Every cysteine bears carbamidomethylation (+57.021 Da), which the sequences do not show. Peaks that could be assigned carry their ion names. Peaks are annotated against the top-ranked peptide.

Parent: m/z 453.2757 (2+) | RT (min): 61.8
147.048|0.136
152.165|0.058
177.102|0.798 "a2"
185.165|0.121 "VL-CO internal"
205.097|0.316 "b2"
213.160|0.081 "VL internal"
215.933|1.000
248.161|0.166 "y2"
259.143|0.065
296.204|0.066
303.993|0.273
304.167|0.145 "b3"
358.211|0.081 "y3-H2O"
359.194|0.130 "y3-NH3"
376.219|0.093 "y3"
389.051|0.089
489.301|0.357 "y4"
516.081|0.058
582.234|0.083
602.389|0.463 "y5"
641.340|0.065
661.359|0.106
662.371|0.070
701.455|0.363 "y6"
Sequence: GFVLIQTK, probability 99%
Molecular formula: C43H72N10O11 | Calculated mass: 904.5382 Da | Precursor error: -1.5 ppm | Explained intensity: 60% | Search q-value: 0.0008 | Source protein: Protein XRP2 (rp2, F1QC45) | Precursor neutral mass: 904.537 Da

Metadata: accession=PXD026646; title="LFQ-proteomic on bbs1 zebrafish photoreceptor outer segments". Sampled organism(s): Danio rerio. Outer segments isolated from dissected retinae, sucrose gradient enrichment, iST kit digestion (trypsin), iRT spike-in; nanoLC C18 (M-Class) on Q Exactive HF-X, DDA top20 HCD, label-free quantification. Conditions of this sample: material: photoreceptor outer segments (retina); genotype: bbs1 knockout; time: adult, 5 months; extract: sucrose gradient enriched outer segments. Cleavage enzyme: trypsin. Fragmentation = HCD.